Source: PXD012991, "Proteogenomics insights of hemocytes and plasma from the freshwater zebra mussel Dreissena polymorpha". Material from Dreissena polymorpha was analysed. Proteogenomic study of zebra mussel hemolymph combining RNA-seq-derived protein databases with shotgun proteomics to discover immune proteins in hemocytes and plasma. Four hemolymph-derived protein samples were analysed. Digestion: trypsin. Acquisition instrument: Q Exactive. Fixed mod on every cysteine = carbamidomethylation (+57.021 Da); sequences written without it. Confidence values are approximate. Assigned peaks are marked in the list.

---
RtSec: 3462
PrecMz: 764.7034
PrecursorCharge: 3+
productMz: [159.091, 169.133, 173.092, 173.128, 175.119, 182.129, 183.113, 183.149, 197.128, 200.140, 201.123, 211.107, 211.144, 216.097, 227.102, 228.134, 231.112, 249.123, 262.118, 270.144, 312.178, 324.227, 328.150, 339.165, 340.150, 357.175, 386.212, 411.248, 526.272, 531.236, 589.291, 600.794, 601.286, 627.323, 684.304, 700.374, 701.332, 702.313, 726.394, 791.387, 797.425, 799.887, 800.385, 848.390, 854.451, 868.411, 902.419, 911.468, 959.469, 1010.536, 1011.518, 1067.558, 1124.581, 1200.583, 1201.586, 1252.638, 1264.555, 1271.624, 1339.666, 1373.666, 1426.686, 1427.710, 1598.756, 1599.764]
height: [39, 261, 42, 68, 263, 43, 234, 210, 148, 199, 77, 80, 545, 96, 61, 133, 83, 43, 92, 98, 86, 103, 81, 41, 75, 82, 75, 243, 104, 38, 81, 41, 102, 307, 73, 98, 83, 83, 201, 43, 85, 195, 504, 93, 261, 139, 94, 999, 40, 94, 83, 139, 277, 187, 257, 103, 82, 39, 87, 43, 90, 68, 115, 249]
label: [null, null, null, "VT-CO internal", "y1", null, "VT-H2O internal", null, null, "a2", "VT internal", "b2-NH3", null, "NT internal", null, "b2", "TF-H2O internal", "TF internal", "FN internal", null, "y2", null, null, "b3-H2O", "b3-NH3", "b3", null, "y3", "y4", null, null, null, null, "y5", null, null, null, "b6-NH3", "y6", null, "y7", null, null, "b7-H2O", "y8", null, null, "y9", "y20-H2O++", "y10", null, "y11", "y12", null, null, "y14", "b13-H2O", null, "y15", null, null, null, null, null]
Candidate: QVEFNTFSSGAGGVGGAVTDVHR
Assignment confidence: very high
Modified residues: none; Monoisotopic mass: 2291.0931 Da; Bonds covered: 16 of 22; Protein match: Glutathione synthetase (DPMN_140667, A0A9D4G854); Taxon: Dreissena polymorpha; Observed mass: 2291.088 Da; Order not fixed by the main ion series: Q1-V2, F4-S8, G10-A11